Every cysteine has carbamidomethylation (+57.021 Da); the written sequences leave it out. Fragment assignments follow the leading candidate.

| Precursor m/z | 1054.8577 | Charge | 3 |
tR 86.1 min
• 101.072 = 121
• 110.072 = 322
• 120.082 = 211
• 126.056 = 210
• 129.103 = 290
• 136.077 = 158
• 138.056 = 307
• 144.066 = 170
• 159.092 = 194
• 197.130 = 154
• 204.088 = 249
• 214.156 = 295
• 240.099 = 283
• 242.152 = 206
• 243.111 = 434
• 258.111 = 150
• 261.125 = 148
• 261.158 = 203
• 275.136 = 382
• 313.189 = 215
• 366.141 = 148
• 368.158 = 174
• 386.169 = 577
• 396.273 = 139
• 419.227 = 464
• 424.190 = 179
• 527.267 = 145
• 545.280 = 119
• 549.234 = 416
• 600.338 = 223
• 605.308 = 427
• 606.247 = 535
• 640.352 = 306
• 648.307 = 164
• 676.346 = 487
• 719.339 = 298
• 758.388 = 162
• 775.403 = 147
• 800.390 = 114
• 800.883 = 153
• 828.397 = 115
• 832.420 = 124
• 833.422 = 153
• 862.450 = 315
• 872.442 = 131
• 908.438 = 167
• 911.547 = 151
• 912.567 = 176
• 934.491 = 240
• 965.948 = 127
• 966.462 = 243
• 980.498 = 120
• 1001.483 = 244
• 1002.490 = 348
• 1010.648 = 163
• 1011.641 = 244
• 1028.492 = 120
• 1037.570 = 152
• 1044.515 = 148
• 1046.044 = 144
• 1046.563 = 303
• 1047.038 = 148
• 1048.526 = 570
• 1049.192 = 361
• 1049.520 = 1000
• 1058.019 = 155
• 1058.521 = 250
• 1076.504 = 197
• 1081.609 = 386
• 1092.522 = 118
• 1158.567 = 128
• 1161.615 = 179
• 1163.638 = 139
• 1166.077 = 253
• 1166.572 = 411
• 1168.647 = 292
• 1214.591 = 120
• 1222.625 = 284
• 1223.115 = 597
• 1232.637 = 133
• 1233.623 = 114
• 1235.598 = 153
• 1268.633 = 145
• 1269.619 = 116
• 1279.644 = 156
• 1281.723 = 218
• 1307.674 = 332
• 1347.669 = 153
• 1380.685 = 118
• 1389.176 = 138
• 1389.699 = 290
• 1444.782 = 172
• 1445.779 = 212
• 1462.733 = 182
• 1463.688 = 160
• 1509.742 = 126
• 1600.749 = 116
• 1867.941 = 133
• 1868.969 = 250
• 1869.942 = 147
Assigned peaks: 1049.52 [b18-NH3 2+], 386.17 [b3], 1048.53 [y9], 606.25 [b5], 676.35 [y6], 419.23 [y4], 243.11 [int. NQ], 605.31 [y5], 549.23 [b4], 1166.57 [y20 2+ 13C], 1049.19 [parent-NH3 3+], 1307.67 [y23 2+], 110.07 [imm H], 862.45 [y8], 719.34 [b6], 129.10 [y1-H2O], 1222.63 [y21 2+], 240.10 [b2-H2O], 1166.08 [y20 2+], 1058.52 [b18 2+ 13C], 1001.48 [b17 2+], 120.08 [imm F], 261.16 [y2], 159.09 [imm W], 1462.73 [y13], 1161.62 [y10], 368.16 [b3-H2O], 144.07 [b1], 908.44 [b15 2+], 758.39 [y7-NH3], 136.08 [imm Y], 1279.64 [b22 2+], 1058.02 [b18 2+], 1235.60 [b21-NH3 2+], 1347.67 [y12], 258.11 [b2], 775.40 [y7], 1389.18 [y24 2+], 1232.64 [y11], 965.95 [b16 2+], 832.42 [b7], 101.07 [imm Q], 1028.49 [y18 2+], 545.28 [b9-H2O 2+], 1380.69 [y24-NH3 2+], 1092.52 [y19 2+], 800.39 [y14 2+]
Assignment: [+42.0106]-TNQYGILFKQEQAHDDAIWSVAWGTNK
How sure: confident
Monoisotopic mass: 3161.5207 Da
Intensity explained: 54%
Bonds covered: 21 of 26
Protein: Superkiller complex protein 8 (SKIC8, Q9GZS3)
Protein positions: 2-28
Neutral mass: 3161.551 Da
Order not shown by the fragments: Q10-A13, G24-T25, N26-K27

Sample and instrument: The analysed material came from Homo sapiens. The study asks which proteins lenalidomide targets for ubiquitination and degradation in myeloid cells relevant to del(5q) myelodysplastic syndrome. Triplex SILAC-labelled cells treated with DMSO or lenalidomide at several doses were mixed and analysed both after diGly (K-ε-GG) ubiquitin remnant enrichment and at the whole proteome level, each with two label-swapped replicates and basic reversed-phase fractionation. Sample conditions: extract: whole proteome; method: triplex SILAC (light/medium/heavy), basic reversed-phase fractionation, Q Exactive; silac mix: light DMSO, medium lenalidomide 1 uM, heavy lenalidomide 10 uM; fraction: 21. Protease used: trypsin. The peptide ions were fragmented by HCD.